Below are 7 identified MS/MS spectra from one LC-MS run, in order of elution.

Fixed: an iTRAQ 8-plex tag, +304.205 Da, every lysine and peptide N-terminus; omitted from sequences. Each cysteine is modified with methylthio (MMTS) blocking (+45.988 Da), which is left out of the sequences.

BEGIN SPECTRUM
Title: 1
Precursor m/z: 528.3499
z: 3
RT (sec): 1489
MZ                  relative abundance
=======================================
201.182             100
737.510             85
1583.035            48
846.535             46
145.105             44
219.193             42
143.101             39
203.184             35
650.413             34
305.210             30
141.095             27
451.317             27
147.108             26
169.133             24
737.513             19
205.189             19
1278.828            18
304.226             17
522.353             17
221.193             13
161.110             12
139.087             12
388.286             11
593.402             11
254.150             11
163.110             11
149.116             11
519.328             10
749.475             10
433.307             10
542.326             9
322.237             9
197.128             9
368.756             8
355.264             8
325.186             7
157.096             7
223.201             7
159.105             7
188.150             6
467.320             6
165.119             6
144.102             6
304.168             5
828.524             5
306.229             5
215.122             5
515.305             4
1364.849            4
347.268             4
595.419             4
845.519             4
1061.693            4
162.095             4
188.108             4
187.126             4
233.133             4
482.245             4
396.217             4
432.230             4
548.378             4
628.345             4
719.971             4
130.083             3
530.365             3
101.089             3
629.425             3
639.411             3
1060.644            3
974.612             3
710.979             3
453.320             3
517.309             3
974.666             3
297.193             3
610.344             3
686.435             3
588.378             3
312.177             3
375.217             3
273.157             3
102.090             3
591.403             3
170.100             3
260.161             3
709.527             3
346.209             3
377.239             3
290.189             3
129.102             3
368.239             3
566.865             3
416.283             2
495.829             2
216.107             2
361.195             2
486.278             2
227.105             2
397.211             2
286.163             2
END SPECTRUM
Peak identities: 305.210 (tag ion) | 433.307 (y1-H2O) | 451.317 (y1) | 467.320 (b3^2) | 495.829 (b4^2) | 522.353 (y2) | 566.865 (b6^2) | 650.413 (y4) | 709.527 (a1) | 737.513 (b1) | 749.475 (y5) | 846.535 (y6) | 1061.693 (b5) | 1583.035 (precursor)
Possible identities:
1. KPVGAAK (99%)
Calculated mass: 1582.0334 Da | Share of listed intensity explained: 24%

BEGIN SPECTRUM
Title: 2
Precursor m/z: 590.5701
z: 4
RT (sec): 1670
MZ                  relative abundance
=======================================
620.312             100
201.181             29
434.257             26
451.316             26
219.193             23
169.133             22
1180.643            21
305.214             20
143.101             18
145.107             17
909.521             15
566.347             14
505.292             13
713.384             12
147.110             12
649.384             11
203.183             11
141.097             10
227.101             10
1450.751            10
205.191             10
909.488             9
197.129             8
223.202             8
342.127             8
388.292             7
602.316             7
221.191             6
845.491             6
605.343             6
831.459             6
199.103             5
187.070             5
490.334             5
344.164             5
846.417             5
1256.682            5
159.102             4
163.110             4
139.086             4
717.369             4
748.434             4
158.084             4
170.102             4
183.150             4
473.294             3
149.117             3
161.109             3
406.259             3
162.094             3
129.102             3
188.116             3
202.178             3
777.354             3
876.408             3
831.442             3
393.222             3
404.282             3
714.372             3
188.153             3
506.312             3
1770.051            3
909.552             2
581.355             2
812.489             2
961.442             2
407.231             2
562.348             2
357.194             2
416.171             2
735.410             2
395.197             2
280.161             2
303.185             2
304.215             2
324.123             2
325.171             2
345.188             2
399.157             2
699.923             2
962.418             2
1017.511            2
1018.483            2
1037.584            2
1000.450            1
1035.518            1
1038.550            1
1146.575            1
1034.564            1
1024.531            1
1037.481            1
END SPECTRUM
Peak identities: 305.214 (tag ion) | 342.127 (internal DPE) | 344.164 (internal PVM(ox)) | 357.194 (y3^2) | 406.259 (a1) | 434.257 (b1) | 451.316 (y1) | 505.292 (b2) | 566.347 (y2) | 602.316 (b3-H2O) | 620.312 (b3) | 649.384 (y3-CH4SO) | 699.923 (y7^2) | 713.384 (y3) | 717.369 (b4) | 748.434 (y8-H2O^2) | 846.417 (b5) | 909.488 (y5) | 961.442 (b6) | 1000.450 (b7-H2O) | 1018.483 (b7) | 1450.751 (b8)
Possible identities:
1. EADPEDGKPVM(ox)DK (99%)
Calculated mass: 2358.2505 Da | Share of listed intensity explained: 43%

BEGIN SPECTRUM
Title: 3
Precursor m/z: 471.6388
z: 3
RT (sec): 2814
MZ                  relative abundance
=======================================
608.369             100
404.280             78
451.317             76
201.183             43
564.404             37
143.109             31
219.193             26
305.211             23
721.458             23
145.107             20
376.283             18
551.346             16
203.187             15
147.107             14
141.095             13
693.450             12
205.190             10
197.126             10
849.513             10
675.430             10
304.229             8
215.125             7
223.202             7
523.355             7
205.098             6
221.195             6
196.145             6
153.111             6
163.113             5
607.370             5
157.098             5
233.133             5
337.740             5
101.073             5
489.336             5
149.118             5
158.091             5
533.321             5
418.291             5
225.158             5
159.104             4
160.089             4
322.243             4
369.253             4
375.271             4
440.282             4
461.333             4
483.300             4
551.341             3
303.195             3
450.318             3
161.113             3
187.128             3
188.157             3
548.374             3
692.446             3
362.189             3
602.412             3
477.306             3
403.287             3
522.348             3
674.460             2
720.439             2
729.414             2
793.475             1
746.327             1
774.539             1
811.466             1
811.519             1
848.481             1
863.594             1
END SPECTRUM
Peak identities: 205.098 (internal FG) | 305.211 (tag ion) | 376.283 (a1) | 404.280 (b1) | 451.317 (y1) | 523.355 (a2) | 551.346 (b2) | 564.404 (y2) | 608.369 (b3) | 675.430 (y3-NH3) | 721.458 (b4) | 849.513 (b5)
Possible identities:
1. VFGIQLK (99%)
Calculated mass: 1411.9012 Da | Share of listed intensity explained: 51%

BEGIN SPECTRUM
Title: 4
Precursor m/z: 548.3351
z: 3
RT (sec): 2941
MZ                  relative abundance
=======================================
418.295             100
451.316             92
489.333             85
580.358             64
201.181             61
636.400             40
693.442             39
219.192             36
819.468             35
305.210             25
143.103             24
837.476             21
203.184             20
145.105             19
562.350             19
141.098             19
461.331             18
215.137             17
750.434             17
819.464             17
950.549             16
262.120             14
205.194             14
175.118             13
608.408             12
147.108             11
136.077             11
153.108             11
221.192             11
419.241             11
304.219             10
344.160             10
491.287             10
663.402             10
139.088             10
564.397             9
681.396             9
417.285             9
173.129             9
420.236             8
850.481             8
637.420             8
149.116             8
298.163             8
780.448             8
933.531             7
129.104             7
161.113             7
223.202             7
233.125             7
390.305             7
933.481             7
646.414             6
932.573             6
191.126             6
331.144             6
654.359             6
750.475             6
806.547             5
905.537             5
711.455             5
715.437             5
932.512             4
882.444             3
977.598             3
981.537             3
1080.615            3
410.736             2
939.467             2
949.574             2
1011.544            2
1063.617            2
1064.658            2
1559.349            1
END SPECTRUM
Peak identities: 305.210 (tag ion) | 418.295 (b1) | 451.316 (y1) | 489.333 (b2) | 562.350 (y2-H2O) | 580.358 (y2) | 608.408 (a3) | 636.400 (b3) | 693.442 (y3) | 819.468 (b5-H2O) | 837.476 (b5) | 933.531 (b6-NH3) | 950.549 (b6)
Possible identities:
1. LAFNSLLEK (99%)
Calculated mass: 1641.9915 Da | Share of listed intensity explained: 48%

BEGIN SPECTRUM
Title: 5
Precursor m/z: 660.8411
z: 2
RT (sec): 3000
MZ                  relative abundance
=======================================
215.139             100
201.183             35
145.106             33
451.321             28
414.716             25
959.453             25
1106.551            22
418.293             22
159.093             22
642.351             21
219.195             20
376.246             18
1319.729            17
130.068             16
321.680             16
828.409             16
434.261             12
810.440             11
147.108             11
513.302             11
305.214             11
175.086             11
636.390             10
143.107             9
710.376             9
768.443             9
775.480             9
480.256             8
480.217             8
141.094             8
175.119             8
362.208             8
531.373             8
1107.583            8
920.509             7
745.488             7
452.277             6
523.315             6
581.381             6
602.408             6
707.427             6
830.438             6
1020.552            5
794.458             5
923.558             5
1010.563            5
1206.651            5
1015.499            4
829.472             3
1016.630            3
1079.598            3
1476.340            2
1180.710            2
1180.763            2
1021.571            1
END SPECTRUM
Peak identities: 159.093 (W immonium) | 215.139 (y2) | 305.214 (tag ion) | 362.208 (y3) | 376.246 (b1) | 414.716 (b4^2) | 513.302 (b2) | 642.351 (b3) | 959.453 (b5) | 1106.551 (b6)
Possible identities:
1. AHEWMFPV (99%)
Calculated mass: 1319.6639 Da | Share of listed intensity explained: 38%

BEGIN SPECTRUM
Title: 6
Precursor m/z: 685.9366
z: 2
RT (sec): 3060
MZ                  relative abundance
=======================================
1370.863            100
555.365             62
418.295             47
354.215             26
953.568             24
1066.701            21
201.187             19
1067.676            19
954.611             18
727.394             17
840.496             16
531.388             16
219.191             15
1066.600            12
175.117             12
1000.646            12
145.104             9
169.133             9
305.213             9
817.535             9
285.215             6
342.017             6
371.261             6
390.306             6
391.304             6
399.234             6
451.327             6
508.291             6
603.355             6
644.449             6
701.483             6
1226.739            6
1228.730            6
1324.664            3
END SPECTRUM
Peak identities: 175.117 (y1) | 305.213 (tag ion) | 354.215 (y3-NH3) | 390.306 (a1) | 418.295 (b1) | 531.388 (b2) | 555.365 (y5) | 701.483 (b4) | 840.496 (y8) | 953.568 (y9) | 1000.646 (b7) | 1370.863 (precursor)
Possible identities:
1. LLLGDLAPVR (99%)
Calculated mass: 1369.8600 Da | Share of listed intensity explained: 61%

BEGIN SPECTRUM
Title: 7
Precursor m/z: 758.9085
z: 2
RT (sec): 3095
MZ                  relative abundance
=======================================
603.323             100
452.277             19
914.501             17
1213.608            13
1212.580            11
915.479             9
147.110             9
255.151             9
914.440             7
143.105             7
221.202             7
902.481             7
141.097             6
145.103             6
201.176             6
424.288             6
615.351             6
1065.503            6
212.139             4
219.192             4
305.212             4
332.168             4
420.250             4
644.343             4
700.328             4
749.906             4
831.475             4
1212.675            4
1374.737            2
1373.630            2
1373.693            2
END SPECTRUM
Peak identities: 255.151 (y2-NH3) | 424.288 (a1) | 603.323 (y5) | 615.351 (b2) | 749.906 (precursor-H2O^2) | 902.481 (y8) | 914.501 (b5)
Possible identities:
1. FYALDPSFPR (90%)
Calculated mass: 1515.8029 Da | Share of listed intensity explained: 51%

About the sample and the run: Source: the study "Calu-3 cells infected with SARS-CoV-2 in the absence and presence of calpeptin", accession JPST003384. The analysed material came from Homo sapiens. Conditions of this sample: strain: Calu-3; material: cells. Proteins were subjected to digestion with trypsin. Spectrometer: TripleTOF 5600.